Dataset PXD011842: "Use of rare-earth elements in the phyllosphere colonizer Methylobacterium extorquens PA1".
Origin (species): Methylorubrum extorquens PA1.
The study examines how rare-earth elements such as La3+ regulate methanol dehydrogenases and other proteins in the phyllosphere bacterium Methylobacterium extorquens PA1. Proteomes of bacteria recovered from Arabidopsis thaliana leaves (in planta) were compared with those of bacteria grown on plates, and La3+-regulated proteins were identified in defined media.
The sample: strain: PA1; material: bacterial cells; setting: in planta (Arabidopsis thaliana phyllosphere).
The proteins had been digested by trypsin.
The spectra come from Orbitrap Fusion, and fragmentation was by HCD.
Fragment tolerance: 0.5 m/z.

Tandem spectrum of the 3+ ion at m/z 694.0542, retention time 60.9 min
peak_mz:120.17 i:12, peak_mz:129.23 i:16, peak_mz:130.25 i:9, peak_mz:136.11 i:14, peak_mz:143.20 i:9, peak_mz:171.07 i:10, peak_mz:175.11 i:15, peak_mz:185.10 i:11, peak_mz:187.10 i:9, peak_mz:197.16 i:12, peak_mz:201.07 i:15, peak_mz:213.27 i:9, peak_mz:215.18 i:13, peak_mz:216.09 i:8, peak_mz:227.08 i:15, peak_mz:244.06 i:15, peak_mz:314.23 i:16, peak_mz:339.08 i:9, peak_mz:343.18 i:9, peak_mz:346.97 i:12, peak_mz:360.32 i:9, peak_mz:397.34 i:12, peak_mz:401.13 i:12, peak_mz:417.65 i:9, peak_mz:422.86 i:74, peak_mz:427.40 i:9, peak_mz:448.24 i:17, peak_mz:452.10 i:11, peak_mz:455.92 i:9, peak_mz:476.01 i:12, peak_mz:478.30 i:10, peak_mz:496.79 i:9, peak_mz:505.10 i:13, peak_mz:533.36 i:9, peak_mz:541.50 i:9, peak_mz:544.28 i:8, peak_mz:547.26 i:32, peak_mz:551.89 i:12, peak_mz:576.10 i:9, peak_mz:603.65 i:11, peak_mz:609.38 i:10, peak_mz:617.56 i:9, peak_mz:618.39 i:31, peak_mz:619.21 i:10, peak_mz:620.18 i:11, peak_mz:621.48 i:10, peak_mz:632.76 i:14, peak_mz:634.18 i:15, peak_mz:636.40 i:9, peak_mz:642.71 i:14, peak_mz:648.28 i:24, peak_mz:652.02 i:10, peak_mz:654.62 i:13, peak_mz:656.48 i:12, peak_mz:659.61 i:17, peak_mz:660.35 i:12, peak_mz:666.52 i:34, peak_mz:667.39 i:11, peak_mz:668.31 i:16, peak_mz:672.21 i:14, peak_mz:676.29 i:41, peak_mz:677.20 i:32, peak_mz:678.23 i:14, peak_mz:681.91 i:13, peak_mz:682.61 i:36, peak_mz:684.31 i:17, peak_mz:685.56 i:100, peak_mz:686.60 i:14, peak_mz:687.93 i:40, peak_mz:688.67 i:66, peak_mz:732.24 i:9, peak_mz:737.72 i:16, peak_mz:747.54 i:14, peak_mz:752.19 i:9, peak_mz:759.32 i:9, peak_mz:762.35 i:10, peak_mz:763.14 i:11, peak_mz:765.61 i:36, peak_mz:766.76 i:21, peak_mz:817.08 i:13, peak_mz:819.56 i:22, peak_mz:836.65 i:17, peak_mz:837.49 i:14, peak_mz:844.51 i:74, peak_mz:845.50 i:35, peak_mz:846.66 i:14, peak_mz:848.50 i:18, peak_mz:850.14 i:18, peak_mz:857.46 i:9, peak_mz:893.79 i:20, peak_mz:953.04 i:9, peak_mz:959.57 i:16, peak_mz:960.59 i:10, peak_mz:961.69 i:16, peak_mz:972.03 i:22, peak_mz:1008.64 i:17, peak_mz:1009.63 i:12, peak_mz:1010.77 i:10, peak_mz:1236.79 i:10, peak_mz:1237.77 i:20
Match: VLRTPVVAGDLDPEAVTTAR
Posterior probability: 99%
Calculated monoisotopic mass: 2079.1324 Da; Mass error: +4.0 ppm; Matched intensity: 31%; Backbone bonds with an ion: 11 of 19; Protein: Ribosomal protein L11 methyltransferase (prmA, A0AAX3WGF6); Measured neutral mass: 2079.141 Da
Ions assigned: 175.11 is y1, 213.27 is b2, 422.86 is y8(2+), 448.24 is y4, 505.10 is b10(2+), 547.26 is y5, 618.39 is y6, 666.52 is b6, 667.39 is b6 isotope, 732.24 is b14(2+), 747.54 is y7 or b7-H2O, 765.61 is b7, 766.76 is b7 isotope, 817.08 is b16(2+), 819.56 is b8-NH3, 836.65 is b8, 844.51 is y8, 845.50 is y8 isotope, 959.57 is y9, 960.59 is y9 isotope, 1008.64 is b10, 1009.63 is b10 isotope, 1236.79 is b12